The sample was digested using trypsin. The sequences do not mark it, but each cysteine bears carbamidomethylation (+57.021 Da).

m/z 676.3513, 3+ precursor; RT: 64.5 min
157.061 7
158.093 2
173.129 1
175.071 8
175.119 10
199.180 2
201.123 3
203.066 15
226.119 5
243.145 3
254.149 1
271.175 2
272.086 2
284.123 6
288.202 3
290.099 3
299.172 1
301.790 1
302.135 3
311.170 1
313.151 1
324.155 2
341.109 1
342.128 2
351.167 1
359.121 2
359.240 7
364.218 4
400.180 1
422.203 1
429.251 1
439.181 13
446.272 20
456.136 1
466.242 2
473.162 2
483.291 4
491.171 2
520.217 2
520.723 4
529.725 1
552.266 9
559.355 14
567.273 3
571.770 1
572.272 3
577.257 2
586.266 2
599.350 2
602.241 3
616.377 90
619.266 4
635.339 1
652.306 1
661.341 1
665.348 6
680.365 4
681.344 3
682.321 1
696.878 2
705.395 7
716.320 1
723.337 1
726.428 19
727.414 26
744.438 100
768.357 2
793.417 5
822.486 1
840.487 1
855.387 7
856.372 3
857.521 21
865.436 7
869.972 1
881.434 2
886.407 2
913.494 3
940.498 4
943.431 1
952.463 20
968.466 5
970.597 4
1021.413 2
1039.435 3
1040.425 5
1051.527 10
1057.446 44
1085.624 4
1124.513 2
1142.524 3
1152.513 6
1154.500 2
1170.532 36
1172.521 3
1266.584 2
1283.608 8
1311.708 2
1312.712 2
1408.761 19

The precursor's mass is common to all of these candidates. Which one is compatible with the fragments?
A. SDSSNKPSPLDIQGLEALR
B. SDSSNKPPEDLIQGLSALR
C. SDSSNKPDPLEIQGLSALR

SDSSNKPPEDLIQGLSALR (B). Matched fragment ions of the b and y series: 10 for A, 20 for B and 17 for C.

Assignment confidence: 99%
Peak annotations: y(1) 175.119, y(2) 288.202, y(3) 359.240, y(4) 446.272, y(5) 559.355, y(6) 616.377, y(7) 744.438, y(8) 857.521, y(9) 970.597, y(10) 1085.624, y(12) 1311.708, y(13) 1408.761, b(2) 203.066, b(3) 290.099, b(5) 491.171, b(6) 619.266, b(7) 716.320, b(10) 1057.446, b(11) 1170.532, b(12) 1283.608, y(1)-NH3 158.093, y(2)-NH3 271.175, y(4)-NH3 429.251, y(6)-NH3 599.350, y(7)-H2O 726.428, y(7)-NH3 727.414, y(8)-NH3 840.487, b(3)-H2O 272.086, b(4)-H2O 359.121, b(5)-H2O 473.162, b(6)-NH3 602.241, b(10)-H2O 1039.435, b(10)-NH3 1040.425, b(10)-H2O++ 520.217, b(11)-H2O 1152.513, b(11)-NH3++ 577.257, b(12)-NH3 1266.584, a(2) 175.071, a(11) 1142.524, int LS-CO 173.129, int LS 201.123, int NK 243.145, int IQG 299.172, int PPE 324.155, int PED 342.128, int PPED 439.181, int PPEDL 552.266, int PPEDLI 665.348, y(12) iso1 1312.712